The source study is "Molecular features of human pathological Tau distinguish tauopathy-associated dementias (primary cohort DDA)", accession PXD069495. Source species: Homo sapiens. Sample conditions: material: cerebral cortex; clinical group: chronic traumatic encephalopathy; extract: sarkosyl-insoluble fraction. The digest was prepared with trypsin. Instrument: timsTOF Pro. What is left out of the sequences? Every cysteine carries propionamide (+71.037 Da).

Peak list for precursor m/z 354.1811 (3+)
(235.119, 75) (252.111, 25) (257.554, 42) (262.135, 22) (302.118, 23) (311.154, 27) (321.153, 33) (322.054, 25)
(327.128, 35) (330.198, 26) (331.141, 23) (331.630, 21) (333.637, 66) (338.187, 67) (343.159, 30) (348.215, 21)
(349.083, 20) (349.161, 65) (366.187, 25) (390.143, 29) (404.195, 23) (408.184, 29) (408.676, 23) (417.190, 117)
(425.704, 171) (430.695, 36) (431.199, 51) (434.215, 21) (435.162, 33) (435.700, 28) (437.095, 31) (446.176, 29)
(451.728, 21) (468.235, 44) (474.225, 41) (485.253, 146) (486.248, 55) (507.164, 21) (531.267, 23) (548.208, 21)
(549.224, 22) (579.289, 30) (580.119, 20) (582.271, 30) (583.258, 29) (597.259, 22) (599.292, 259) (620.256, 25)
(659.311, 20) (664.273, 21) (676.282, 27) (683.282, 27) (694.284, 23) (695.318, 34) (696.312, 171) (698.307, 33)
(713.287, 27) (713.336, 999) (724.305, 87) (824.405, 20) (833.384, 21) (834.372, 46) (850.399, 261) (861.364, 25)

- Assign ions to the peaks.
  338.19 is y2+, 485.25 is y3+, 599.29 is y4+, 713.34 is y5+, 850.40 is y6+, 425.70 is y6++, 474.23 is y7++, 321.15 is y2-NH3+, 582.27 is y4-NH3+, 696.31 is y5-NH3+, 833.38 is y6-NH3+, 417.19 is y6-NH3++, 330.20 is b3-H2O+, 235.12 is int(PH), 252.11 is int(HN), 349.16 is int(PHN)

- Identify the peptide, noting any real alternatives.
  1. IPHNNFYR	0.99

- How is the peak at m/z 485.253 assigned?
  The ion y3+ gives the peak at m/z 485.253; it corresponds to the last 3 residues (FYR), charge 1+.